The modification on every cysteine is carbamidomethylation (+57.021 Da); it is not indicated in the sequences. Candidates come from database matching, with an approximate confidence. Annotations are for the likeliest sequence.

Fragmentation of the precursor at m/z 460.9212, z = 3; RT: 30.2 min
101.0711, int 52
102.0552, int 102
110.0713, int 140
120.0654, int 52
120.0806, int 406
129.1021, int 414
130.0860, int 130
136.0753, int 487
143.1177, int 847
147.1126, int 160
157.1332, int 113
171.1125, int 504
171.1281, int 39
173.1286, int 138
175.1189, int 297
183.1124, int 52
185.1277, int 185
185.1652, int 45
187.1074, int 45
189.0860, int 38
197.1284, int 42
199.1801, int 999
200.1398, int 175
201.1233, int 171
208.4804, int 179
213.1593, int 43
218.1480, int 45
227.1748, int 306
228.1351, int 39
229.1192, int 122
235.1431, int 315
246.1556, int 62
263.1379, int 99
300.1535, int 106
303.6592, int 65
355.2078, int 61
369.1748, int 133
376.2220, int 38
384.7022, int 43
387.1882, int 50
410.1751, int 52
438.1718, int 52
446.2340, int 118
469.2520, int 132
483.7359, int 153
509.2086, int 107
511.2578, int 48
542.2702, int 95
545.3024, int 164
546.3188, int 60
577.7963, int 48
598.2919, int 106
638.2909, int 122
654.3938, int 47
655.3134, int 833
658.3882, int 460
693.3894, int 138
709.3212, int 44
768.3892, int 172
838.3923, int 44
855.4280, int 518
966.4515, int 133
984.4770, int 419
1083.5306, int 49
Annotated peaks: 102.0552 (imm(E)); 110.0713 (imm(H)); 129.1021 (y1-H2O); 130.0860 (y1-NH3); 143.1177 (int. AV-CO); 147.1126 (y1); 157.1332 (int. IA-CO); 171.1125 (int. AV); 185.1277 (int. IA); 199.1801 (a2); 200.1398 (y2-H2O); 201.1233 (y2-NH3); 218.1480 (y2); 227.1748 (b2); 229.1192 (int. VE); 300.1535 (int. AVE); 355.2078 (y3); 384.7022 (y7 2+); 387.1882 (int. AVES); 438.1718 (int. GENH); 469.2520 (y4); 483.7359 (y9-H2O 2+); 542.2702 (y10 2+); 577.7963 (y11 2+); 598.2919 (y5); 638.2909 (y6-NH3); 655.3134 (y6); 768.3892 (y7); 838.3923 (y8-NH3); 855.4280 (y8); 966.4515 (y9-H2O); 984.4770 (y9); 1083.5306 (y10)
Best hit: IIAVESLGENHAK (prob. 0.99)
Chemical formula: C60H101N17O20 | Precursor error: +0.6 ppm | Share of listed intensity explained: 66% | Cleavages seen: 11 of 12 | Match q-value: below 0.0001 | Residues whose order the peaks leave open: none

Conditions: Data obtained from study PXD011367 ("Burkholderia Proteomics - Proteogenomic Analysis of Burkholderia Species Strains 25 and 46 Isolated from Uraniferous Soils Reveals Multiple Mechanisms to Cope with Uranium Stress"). Organism: Burkholderia sp. H5.7(2011). Experimental condition: strain: SRS-46; genome: SAMN08567954; material: cells; treatment: uranyl nitrate; dose: 1000 µM uranium; time: 1 day; medium: 4 M medium with 0.04% yeast extract. Proteins were proteolysed with trypsin. The measurements were made on Q Exactive.